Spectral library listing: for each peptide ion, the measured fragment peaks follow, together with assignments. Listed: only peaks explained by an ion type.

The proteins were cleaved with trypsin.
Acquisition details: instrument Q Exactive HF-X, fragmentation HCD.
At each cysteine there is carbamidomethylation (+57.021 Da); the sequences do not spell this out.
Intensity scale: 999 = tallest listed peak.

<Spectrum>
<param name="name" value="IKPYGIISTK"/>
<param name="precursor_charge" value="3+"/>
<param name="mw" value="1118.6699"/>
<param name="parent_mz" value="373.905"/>
<productMz>129.1043 130.0884 136.0778 147.1150 230.1528 242.1904 248.1642 318.1494 335.1982 431.2326 446.2471 448.2827 503.8069 542.3019 559.3304 618.3937</productMz>
<intensity>999 201 39 480 41 53 126 97 301 65 46 254 59 71 96 51</intensity>
<ion>"y1-H2O" "y1-NH3" "imm(Y)" "y1" "y2-H2O" "b2" "y2" "int. PYG" "y3" "int. PYGI" "int. KPYG" "y4" "y9 2+" "b5-NH3" "b5" "y6"</ion>
</Spectrum>
ID confidence: 99%

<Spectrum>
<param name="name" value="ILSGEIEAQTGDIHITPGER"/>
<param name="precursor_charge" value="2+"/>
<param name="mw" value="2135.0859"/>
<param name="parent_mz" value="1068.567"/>
<productMz>175.1217 199.1831 227.1791 274.1074 314.2130 387.1933 458.2422 472.2837 482.2679 500.2789 559.2917 613.3635 672.3771 742.4106 762.3882 762.8890 809.4382 813.4485 818.9265 911.9565 912.4647 922.5242 941.5087 955.4788 1012.0236 1037.5588 1042.5574 1059.5695 1060.0618 1094.5740 1195.6251 1214.6099 1323.6874 1394.7277 1464.7498 1523.7706 1577.8357 1636.8464 1660.8750 1678.8898</productMz>
<intensity>146 97 86 130 34 198 999 86 70 277 965 93 246 101 41 45 357 76 66 57 70 255 65 186 54 70 37 110 178 255 286 56 152 235 122 200 184 85 33 126</intensity>
<ion>"y1" "a2" "b2" "int. SGE" "b3" "int. LSGE" "y4" "a5" "b5-H2O" "b5" "y5" "b6" "y6" "b7" "y14 2+" "y14 2+ iso1" "y7" "b8" "y15 2+" "y17 2+" "y17 2+ iso1" "y8" "b9" "y18 2+" "y19 2+" "y9" "b10" "precursor-H2O 2+" "precursor-NH3 2+" "y10" "y11" "b12" "y12" "y13" "b14" "y14" "b15" "y15" "b16-H2O" "b16"</ion>
</Spectrum>
ID confidence: 99%